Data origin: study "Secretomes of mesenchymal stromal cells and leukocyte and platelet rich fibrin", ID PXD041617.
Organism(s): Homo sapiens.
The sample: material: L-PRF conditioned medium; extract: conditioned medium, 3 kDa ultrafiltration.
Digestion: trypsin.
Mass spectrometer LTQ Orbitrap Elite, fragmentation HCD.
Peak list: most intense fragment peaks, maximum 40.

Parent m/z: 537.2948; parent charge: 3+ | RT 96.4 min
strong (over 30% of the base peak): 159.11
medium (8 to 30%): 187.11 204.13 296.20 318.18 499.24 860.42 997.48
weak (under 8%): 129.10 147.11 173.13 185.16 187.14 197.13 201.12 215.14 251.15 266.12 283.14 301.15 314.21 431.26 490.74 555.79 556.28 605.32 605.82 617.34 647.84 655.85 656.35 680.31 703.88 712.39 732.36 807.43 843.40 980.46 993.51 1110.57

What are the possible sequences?
SVLTVLHQDWLNGK - 0.99

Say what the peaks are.
159.11 a2, 187.11 b2, 204.13 y2, 499.24 y8(2+), 997.48 y8, 318.18 y3, 296.20 internal VLT-H2O, 860.42 y7, 732.36 y6, 712.39 y12(2+), 656.35 y11(2+) iso1, 655.85 y11(2+), 215.14 internal LT, 173.13 internal TV-CO, 555.79 y9(2+), 843.40 y7-NH3, 301.15 y3-NH3, 617.34 y5, 1110.57 y9, 147.11 y1, 251.15 internal LH, 129.10 y1-H2O, 431.26 y4, 197.13 internal LT-H2O, 703.88 b12(2+), 201.12 internal TV, 980.46 y8-NH3, 266.12 internal HQ, 605.82 y10(2+) iso1, 605.32 y10(2+), 314.21 internal VLT, 490.74 y8-NH3(2+)